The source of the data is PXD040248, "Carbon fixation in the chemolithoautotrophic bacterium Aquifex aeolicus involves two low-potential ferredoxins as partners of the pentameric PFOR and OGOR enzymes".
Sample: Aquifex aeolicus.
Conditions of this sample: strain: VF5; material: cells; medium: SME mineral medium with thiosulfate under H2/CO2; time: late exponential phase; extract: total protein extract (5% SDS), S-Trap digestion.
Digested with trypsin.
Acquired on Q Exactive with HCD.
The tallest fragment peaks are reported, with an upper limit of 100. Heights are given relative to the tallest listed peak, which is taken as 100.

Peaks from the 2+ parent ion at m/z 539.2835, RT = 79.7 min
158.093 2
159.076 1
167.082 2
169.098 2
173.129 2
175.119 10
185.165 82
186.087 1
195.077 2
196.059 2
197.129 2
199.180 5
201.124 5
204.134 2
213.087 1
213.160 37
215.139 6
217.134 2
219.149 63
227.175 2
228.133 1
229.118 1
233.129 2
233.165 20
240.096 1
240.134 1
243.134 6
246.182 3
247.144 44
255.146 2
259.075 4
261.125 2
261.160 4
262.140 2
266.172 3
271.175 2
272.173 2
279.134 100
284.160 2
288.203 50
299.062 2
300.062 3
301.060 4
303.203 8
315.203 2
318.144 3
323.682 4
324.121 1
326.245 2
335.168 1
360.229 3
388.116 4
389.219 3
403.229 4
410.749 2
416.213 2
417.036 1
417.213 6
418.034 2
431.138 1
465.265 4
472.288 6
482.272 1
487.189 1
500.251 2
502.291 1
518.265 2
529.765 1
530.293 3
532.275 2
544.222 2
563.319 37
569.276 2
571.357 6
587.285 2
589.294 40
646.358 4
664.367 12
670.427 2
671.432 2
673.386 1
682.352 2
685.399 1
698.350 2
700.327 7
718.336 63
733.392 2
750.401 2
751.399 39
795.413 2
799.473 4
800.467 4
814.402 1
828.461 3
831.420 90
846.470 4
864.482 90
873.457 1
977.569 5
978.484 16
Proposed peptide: VFIEGEDLR
Confidence: 0.99
Modified residues: none | Chemical formula: C48H76N12O16 | Monoisotopic mass: 1076.5502 Da | Explained intensity: 39% | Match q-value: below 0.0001 | Organism: Aquifex aeolicus
Peak identities:
- 831.420: y7
- 219.149: a2
- 718.336: y6
- 288.203: y2
- 247.144: b2
- 589.294: y5
- 978.484: y8
- 175.119: y1
- 700.327: y6-H2O
- 403.229: y3
- 360.229: b3
- 532.275: y4
- 416.213: y7(2+)
- 271.175: y2-NH3
- 158.093: y1-NH3
- 431.138: internal-EGED
Probably mixed in: VILSTPYGVK, 2+, precursor 538.82. Ions: b2 213.160, y2 246.182, y3 303.203, b3 326.245, y5 563.319, y6 664.367, y7 751.399, y8 864.482, y9 977.569